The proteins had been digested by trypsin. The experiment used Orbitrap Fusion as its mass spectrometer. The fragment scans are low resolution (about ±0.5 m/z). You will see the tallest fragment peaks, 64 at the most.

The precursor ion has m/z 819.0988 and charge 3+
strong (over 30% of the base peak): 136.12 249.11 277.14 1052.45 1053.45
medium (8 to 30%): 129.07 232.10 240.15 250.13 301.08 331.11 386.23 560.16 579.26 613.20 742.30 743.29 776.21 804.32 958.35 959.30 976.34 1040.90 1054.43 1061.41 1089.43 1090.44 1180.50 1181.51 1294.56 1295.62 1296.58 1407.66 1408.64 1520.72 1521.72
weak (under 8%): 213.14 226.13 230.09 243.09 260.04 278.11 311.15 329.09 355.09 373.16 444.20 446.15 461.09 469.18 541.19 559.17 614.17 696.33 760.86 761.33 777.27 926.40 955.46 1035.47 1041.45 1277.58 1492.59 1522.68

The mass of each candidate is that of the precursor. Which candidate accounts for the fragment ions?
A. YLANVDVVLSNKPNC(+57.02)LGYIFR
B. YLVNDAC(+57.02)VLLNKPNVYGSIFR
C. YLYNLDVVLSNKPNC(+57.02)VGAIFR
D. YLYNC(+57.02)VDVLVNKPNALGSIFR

B, peptide YLVNDAC(+57.02)VLLNKPNVYGSIFR. Count of matched b and y ions: 3 for A, 13 for B, 6 for C and 3 for D.

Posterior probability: 99%
Explained peaks: 136.12 is imm. Y, 249.11 is a2, 260.04 is b2-NH3, 277.14 is b2, 579.26 is y5, 742.30 is y6, 743.29 is y6 13C, 761.33 is y13^2, 926.40 is y16^2, 955.46 is y8, 958.35 is b17-H2O^2, 1035.47 is y9-NH3, 1040.90 is y18^2, 1052.45 is y9, 1053.45 is y9 13C, 1180.50 is y10, 1277.58 is y11-NH3, 1294.56 is y11, 1407.66 is y12, 1520.72 is y13, 1521.72 is y13 13C